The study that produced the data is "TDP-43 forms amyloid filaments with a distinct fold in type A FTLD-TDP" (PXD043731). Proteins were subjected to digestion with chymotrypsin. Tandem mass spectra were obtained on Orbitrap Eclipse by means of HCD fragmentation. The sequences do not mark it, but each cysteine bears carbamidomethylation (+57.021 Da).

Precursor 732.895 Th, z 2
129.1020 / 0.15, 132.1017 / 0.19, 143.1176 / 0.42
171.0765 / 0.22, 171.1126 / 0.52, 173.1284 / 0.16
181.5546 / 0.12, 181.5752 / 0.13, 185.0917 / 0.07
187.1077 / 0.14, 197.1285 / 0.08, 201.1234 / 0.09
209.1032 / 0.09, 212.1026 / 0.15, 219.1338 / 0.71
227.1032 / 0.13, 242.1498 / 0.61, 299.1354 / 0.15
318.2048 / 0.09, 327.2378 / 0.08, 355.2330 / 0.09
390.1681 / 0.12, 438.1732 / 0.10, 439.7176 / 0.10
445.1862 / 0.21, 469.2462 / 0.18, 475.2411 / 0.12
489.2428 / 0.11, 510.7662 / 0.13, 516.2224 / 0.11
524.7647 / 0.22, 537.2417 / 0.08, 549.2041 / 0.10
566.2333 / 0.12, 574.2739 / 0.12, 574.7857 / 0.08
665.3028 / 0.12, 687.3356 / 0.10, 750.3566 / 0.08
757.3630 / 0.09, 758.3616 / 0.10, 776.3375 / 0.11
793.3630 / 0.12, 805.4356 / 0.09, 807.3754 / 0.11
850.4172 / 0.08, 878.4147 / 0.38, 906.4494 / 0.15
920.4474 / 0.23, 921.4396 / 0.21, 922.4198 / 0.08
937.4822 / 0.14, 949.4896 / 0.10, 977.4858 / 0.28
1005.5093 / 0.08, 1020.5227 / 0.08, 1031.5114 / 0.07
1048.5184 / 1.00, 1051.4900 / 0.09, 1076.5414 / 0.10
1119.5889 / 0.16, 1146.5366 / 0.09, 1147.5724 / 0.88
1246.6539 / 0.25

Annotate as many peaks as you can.
y1 (132.1017), y2 (219.1338), y3 (318.2048), b2 (171.1126), b3 (242.1498), b4 (355.2330), b8 (805.4356), b9 (920.4474), b10 (1048.5184), b10 2+ (524.7647), b11 (1147.5724), b12 (1246.6539), y2-H2O (201.1234), a2 (143.1176), a4 (327.2378), a10 (1020.5227), a11 (1119.5889), int(VS) (187.1077), int(QGHD) (438.1732)

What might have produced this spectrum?
AVALQQGHDQVVSL (confidence 99%)

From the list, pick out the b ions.
b2, b3, b4, b8, b9, b10, b11 and b12.

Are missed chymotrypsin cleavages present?
The chain stayed uncut after L4, which makes 1.

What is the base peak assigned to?
The ion observed at m/z 1048.5184 is b10. It represents the first 10 residues (AVALQQGHDQ), charge 1+.

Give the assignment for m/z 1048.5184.
m/z 1048.5184 corresponds to b10, i.e. the first 10 residues (AVALQQGHDQ), charge 1+.